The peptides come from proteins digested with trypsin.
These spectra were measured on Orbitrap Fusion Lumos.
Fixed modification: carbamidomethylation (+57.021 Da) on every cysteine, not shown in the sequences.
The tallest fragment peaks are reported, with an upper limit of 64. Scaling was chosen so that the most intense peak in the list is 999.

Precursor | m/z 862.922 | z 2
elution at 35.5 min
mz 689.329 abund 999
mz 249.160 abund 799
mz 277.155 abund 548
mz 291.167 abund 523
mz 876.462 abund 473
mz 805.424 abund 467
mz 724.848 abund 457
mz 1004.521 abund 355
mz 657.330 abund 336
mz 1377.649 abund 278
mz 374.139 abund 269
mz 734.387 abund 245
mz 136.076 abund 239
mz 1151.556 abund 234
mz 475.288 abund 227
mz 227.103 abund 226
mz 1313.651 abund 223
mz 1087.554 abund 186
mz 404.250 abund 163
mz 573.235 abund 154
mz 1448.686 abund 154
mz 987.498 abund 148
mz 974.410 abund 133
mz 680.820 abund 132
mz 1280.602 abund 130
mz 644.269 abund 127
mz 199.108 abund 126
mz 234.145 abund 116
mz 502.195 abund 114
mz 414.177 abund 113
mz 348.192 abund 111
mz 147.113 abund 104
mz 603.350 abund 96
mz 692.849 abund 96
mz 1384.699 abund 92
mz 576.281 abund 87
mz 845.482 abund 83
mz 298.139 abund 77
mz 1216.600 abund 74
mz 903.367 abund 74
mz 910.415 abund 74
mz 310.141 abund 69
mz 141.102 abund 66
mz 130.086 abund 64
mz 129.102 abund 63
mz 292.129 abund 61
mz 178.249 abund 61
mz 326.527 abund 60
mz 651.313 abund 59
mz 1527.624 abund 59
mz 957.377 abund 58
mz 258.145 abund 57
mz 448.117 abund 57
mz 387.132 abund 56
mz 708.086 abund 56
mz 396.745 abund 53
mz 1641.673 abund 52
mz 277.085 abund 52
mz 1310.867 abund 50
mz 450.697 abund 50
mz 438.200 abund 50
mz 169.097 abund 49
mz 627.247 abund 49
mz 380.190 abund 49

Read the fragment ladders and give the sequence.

Given a precursor m/z of 862.922 and a charge of 2+, the neutral mass equals 1723.829 Da.

The y series goes from the C-terminus, and its starting value is water plus a proton (19.018):
y1 147.113: +128.095 = K
y2 234.145: +87.032 = S
y3 291.167: +57.022 = G
y4 404.250: +113.083 = L/I
y5 475.288: +71.038 = A
y6 603.350: +128.062 = Q
y7 734.387: +131.037 = M
y8 805.424: +71.037 = A
y9 876.462: +71.038 = A
y10 1004.521: +128.059 = Q
y11 1151.556: +147.035 = M(+15.99)
y12 1280.602: +129.046 = E
y13 1377.649: +97.047 = P
y14 1448.686: +71.037 = A
Interval from the last y ion to the full peptide (MH+): 276.15 = maybe L/I + Y; order not shown

b series, read from the N-terminus, starting from a proton (1.007):
b2 277.155: +276.148 = maybe L/I + Y; order not shown
b3 348.192: +71.037 = A

Partial sequence: [276.148 Da]APEM[+15.9949]QAAMQALGSK. L is written for L/I.

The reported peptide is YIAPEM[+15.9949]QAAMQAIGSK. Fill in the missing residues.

- YI: calculated 276.147, observed 276.148
Peptide mass: 1723.827 Da (calculated).

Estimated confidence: high
Explained peaks: 689.33 [y(13)++], 249.16 [a(2)], 277.16 [b(2)], 291.17 [y(3)], 876.46 [y(9)], 805.42 [y(8)], 724.85 [y(14)++], 1004.52 [y(10)], 657.33 [y(13)-CH4SO++], 1377.65 [y(13)], 374.14 [int(PEM[+15.9949])], 734.39 [y(7)], 136.08 [imm(Y)], 1151.56 [y(11)], 475.29 [y(5)], 227.10 [int(PE)], 1313.65 [y(13)-CH4SO], 1087.55 [y(11)-CH4SO], 404.25 [y(4)], 573.24 [int(PEM[+15.9949]QA)], 1448.69 [y(14)], 987.50 [y(10)-NH3], 680.82 [y(13)-NH3++], 1280.60 [y(12)], 644.27 [int(PEM[+15.9949]QAA)], 199.11 [int(PE-CO)], 234.15 [y(2)], 502.20 [int(PEM[+15.9949]Q)], 348.19 [b(3)], 147.11 [y(1)], 603.35 [y(6)], 692.85 [y(14)-CH4SO++], 1384.70 [y(14)-CH4SO], 576.28 [y(11)++], 298.14 [int(APE)], 1216.60 [y(12)-CH4SO], 141.10 [int(AP-CO)], 130.09 [y(1)-NH3], 129.10 [y(1)-H2O], 258.15 [int(IGS)], 277.09 [int(EM[+15.9949])], 169.10 [int(AP)]